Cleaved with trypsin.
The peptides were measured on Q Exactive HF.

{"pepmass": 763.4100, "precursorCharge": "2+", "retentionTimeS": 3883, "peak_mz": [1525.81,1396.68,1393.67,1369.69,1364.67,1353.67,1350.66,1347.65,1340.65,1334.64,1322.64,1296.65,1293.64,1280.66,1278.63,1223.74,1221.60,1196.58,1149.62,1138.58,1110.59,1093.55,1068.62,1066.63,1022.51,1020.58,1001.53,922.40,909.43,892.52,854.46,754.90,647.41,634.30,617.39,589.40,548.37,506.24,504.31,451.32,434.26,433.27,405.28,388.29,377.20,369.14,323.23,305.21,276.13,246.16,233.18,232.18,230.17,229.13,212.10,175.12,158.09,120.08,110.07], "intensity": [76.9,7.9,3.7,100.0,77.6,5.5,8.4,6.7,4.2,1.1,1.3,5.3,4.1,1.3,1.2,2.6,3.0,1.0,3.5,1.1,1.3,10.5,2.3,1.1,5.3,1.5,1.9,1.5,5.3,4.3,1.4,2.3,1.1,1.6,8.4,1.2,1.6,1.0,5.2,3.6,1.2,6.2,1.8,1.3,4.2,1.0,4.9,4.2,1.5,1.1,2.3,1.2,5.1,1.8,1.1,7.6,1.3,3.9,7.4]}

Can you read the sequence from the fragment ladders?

Precursor m/z 763.4100, charge 2+, neutral mass 1524.805 Da.

The y series goes from the C-terminus, and its starting value is water plus a proton (19.018):
y1 175.12: +156.10 = R
y2 246.16: +71.04 = A
y3 377.20: +131.04 = M
y4 506.24: +129.04 = E
y5 634.30: +128.06 = Q
y7 909.43: +275.13 = maybe F + Q; order not shown
y8 1022.51: +113.08 = L/I
y9 1093.55: +71.04 = A
Gap between the last y ion and the whole peptide (MH+): 432.26 = Q with the terminal +304.21

b ladder, starting at 1.007 for a proton, read from the N-terminus:
b1 433.27: +432.26 = Q with the terminal +304.21
b2 504.31: +71.04 = A
b3 617.39: +113.08 = L/I
b5 892.52: +275.13 = maybe F + Q; order not shown
b6 1020.58: +128.06 = Q
b7 1149.62: +129.04 = E
b8 1280.66: +131.04 = M
Delta mass, final b ion to full peptide (MH+ minus water): 227.14 = maybe A + R, or L/I + N, or Q + V; order not shown

The steps fix (+304.21)-QAL[gap 275.13]QEMAR, where a mass stands for residues that they leave open. Any L could be I.

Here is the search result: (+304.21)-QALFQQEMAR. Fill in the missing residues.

FQ weighs 275.127, for the gap of 275.13.
The peptide's calculated mass is 1524.804 Da.

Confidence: high, 99%
Assignments: y(1) 175.12, y(2) 246.16, y(3) 377.20, y(4) 506.24, y(5) 634.30, y(7) 909.43, y(8) 1022.51, y(9) 1093.55, b(1) 433.27, b(2) 504.31, b(3) 617.39, b(5) 892.52, b(6) 1020.58, b(7) 1149.62, b(8) 1280.66, y(1)-NH3 158.09, y(2)-NH3 229.13, a(1) 405.28, a(3) 589.40, parent-NH3 2+ 754.90, parent 1525.81, imm(F) 120.08, intact tag 305.21